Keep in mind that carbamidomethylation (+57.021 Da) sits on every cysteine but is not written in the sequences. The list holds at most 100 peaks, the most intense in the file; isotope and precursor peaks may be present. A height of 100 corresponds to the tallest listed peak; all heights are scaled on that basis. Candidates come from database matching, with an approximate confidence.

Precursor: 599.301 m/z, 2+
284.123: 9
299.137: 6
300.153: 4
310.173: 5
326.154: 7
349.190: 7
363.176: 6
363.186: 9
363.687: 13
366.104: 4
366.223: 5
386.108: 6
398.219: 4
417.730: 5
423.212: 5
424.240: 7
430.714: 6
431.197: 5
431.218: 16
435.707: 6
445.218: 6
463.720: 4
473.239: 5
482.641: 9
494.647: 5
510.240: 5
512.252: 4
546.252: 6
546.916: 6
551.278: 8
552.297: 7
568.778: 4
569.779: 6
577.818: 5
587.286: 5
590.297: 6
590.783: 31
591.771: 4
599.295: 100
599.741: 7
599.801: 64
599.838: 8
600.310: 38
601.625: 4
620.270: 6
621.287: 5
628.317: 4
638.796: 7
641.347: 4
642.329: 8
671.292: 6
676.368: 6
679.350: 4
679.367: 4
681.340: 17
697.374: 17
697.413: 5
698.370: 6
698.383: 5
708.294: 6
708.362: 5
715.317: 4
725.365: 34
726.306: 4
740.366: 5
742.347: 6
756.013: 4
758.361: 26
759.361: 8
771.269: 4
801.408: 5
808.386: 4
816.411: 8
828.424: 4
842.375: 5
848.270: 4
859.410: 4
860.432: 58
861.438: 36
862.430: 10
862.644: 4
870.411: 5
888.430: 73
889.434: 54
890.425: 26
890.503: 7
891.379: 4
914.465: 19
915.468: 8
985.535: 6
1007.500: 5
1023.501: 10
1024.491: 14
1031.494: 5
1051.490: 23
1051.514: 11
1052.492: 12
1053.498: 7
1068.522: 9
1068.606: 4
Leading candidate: PWRPSTYYK
Certainty: 99%
Not ruled out: n/a
Elemental formula: C58H80N14O14 | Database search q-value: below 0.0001 | Termini: one end was not made by the enzyme
Ion assignments:
310.173  y2+
473.239  y3+
758.361  y6+
914.465  y7+
725.365  b6+
363.186  b6++
888.430  b7+
1051.490  b8+
423.212  b3-NH3+
870.411  b7-H2O+
435.707  b7-H2O++
697.374  a6+
860.432  a7+
1023.501  a8+
590.297  parent-H2O++
590.783  parent-NH3++
698.383  a6+ iso1
759.361  y6+ iso1
861.438  a7+ iso1
889.434  b7+ iso1
915.468  y7+ iso1
1052.492  b8+ iso1
1053.498  b8+ iso2

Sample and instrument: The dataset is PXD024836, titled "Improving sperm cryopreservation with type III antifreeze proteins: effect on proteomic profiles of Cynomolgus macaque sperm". Sample conditions: organism: Macaca fascicularis; material: sperm. Enzymatic digestion was performed using trypsin. Source instrument: timsTOF Pro.